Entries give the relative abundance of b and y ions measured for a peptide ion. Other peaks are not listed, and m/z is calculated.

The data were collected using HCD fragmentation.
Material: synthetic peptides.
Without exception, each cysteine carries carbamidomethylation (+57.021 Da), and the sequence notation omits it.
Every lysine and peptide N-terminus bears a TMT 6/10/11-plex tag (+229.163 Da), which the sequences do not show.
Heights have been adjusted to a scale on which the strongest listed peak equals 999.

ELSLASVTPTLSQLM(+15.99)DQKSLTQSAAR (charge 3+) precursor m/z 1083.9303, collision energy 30
-----
175.119/143 y1+
359.213/357 b1+
472.297/285 b2+
559.329/214 b3+
633.331/71 y6+
659.886/999 y10++
672.413/285 b4+
717.399/71 y11++
743.450/357 b5+
830.482/214 b6+
833.448/143 y8+
929.551/285 b7+
1030.598/571 b8+
1110.596/285 y18++
1161.120/285 y19++
1210.654/143 y20++
1254.171/214 y21++
1289.689/214 y22++
1318.764/71 y10+
1346.231/71 y23++
1446.289/71 y25++
-----

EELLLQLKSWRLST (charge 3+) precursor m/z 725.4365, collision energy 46
-----
120.066/50 y1+
207.098/50 y2+
359.213/470 b1+
476.283/60 y4+
488.255/999 b2+
553.830/10 y7++
601.339/989 b3+
610.372/20 y8++
662.362/50 y5+
674.401/20 y9++
713.458/120 b8++
714.424/739 b4+
730.943/20 y10++
749.394/90 y6+
756.974/50 b9++
787.485/20 y11++
827.508/280 b5+
850.013/40 b10++
955.566/150 b6+
984.606/10 b12++
1068.650/60 b7+
1106.652/40 y7+
1219.736/30 y8+
1347.795/50 y9+
1460.879/40 y10+
-----

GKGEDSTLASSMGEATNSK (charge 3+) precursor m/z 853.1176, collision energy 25
-----
376.276/235 y1+
415.760/118 b4++
463.308/235 y2+
473.274/881 b5++
567.314/176 b7++
577.351/353 y3+
623.856/529 b8++
659.374/999 b9++
678.398/588 y4+
702.890/588 b10++
746.406/764 b11++
749.435/588 y5+
811.927/646 b12++
840.437/470 b13++
878.478/235 y6+
904.959/999 b14++
935.500/823 y7+
940.477/764 b15++
991.001/353 b16++
1048.023/176 b17++
1066.540/235 y8+
1091.539/118 b18++
1153.572/235 y9+
1240.604/294 y10+
1246.704/59 b8+
1311.641/118 y11+
1317.741/59 b9+
1612.805/118 y14+
-----

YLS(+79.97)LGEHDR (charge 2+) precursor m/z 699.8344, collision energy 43
-----
175.119/999 y1+
290.146/120 y2+
393.234/500 b1+
427.205/250 y3+
506.318/170 b2+
556.247/20 y4+
613.269/70 y5+
726.353/50 y6+
-----

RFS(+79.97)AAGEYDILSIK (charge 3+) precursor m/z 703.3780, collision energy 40
-----
193.639/50 b1++
267.173/30 b2++
350.673/70 b3++
376.276/999 y1+
386.191/20 b4++
386.271/70 b1+
421.710/100 b5++
450.221/60 b6++
489.360/380 y2+
514.742/170 b7++
576.392/999 y3+
653.787/450 b9++
689.476/500 y4+
710.329/30 b10++
802.560/100 y5+
899.434/10 b6+
917.587/50 y6+
1080.650/20 y7+
1306.567/30 b9+
-----

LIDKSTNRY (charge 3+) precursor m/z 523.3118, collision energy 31
-----
182.081/110 y1+
338.182/20 y2+
343.254/190 b1+
452.225/10 y3+
456.338/80 b2+
464.815/280 b4++
499.285/999 y6++
508.331/260 b5++
553.273/30 y4+
556.799/110 y7++
558.855/280 b6++
571.365/539 b3+
613.341/370 y8++
615.877/390 b7++
640.305/50 y5+
1112.590/20 y7+
-----

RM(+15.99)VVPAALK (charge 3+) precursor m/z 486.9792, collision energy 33
-----
193.639/70 b1++
245.184/70 y2++
267.157/180 b2++
280.702/20 y3++
316.691/340 b3++
364.747/859 y5++
366.225/889 b4++
376.276/999 y1+
386.271/40 b1+
414.281/30 y6++
414.752/210 b5++
450.270/320 b6++
485.789/290 b7++
489.360/829 y2+
542.331/70 b8++
560.397/789 y3+
631.434/440 y4+
728.487/969 y5+
731.444/160 b4+
827.555/30 y6+
899.533/10 b6+
926.624/20 y7+
970.571/30 b7+
-----

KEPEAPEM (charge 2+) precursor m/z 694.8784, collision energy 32
-----
150.058/20 y1+
279.101/40 y2+
376.154/549 y3+
447.191/90 y4+
471.787/999 b4++
507.305/869 b5++
555.832/220 b6++
587.428/180 b1+
620.353/789 b7++
716.471/330 b2+
802.329/20 y7+
942.566/440 b4+
1013.603/679 b5+
-----

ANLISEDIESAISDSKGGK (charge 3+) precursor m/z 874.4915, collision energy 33
-----
301.207/140 b1+
376.276/110 y1+
415.250/80 b2+
424.292/30 y4++
433.297/30 y2+
467.808/999 y5++
490.319/150 y3+
525.321/50 y6++
528.334/220 b3+
568.837/210 y7++
625.379/120 y8++
641.418/300 b4+
660.898/60 y9++
704.414/220 y10++
728.450/60 b5+
768.935/90 y11++
825.477/330 y12++
857.493/100 b6+
882.991/110 y13++
934.609/90 y5+
947.512/50 y14++
972.520/320 b7+
991.028/240 y15++
1047.570/160 y16++
1049.635/50 y6+
1066.578/90 b16++
1085.604/50 b8+
1095.089/50 b17++
1104.112/60 y17++
1136.668/150 y7+
1161.134/70 y18++
1214.647/90 b9+
1249.752/40 y8+
1687.859/50 b14+
-----

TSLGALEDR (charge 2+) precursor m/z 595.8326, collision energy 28
-----
175.119/999 y1+
290.146/829 y2+
331.218/150 b1+
418.250/90 b2+
419.188/20 y3+
531.334/110 b3+
588.355/120 b4+
603.310/20 y5+
659.393/240 b5+
660.331/50 y6+
772.477/150 b6+
860.447/90 y8+
901.519/290 b7+
1016.546/290 b8+
-----

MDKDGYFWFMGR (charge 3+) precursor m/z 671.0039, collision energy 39
-----
175.119/639 y1+
232.140/160 y2+
361.211/260 b1+
363.181/160 y3+
417.251/40 b3++
474.765/679 b4++
476.238/490 b2+
503.276/250 b5++
510.249/260 y4+
584.807/619 b6++
658.341/689 b7++
696.329/250 y5+
751.381/210 b8++
768.387/180 y10++
824.915/90 b9++
825.900/50 y11++
843.397/190 y6+
948.522/40 b4+
1005.544/30 b5+
1006.460/60 y7+
1063.482/999 y8+
1168.607/70 b6+
1178.509/120 y9+
1315.676/50 b7+
-----